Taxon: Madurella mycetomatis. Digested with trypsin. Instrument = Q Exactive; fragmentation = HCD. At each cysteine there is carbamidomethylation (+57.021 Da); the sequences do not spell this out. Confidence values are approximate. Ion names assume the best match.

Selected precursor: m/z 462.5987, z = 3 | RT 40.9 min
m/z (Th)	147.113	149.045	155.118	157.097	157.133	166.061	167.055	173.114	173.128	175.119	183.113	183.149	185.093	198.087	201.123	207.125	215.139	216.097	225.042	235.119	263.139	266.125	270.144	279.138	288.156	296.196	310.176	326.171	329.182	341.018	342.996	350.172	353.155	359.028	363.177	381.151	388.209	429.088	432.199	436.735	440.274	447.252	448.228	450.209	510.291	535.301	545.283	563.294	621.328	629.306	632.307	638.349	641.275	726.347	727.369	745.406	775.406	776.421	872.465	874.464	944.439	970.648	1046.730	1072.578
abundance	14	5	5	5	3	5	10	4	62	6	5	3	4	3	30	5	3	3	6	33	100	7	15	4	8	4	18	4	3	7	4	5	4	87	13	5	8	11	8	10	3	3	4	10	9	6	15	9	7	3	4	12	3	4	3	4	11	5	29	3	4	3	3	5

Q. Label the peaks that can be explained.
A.
ion	m/z
y1	147.11
a2	173.13
b2-H2O	183.11
b2	201.12
int(SLS-H2O)	270.14
int(SLS)	288.16
b3-H2O	296.20
y2	310.18
int(QSI)	329.18
int(HQS)	353.16
int(PHQ)	363.18
y6++	388.21
y7++	436.74
int(PHQS)	450.21
y4	510.29
int(PHQSI)	563.29
y5-NH3	621.33
y5	638.35
y6	775.41
y7	872.47
y9	1072.58

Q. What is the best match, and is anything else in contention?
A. LSLSLPHQSIYK [0.99]

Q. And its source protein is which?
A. ATP synthase subunit delta, mitochondrial (MMYC01_207067, A0A175VXY0), residues 37 to 48.

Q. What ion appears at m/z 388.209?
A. m/z: 388.209 | Ion: y6++ | Description: the last 6 residues (HQSIYK), charge 2+

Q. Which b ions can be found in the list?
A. b2.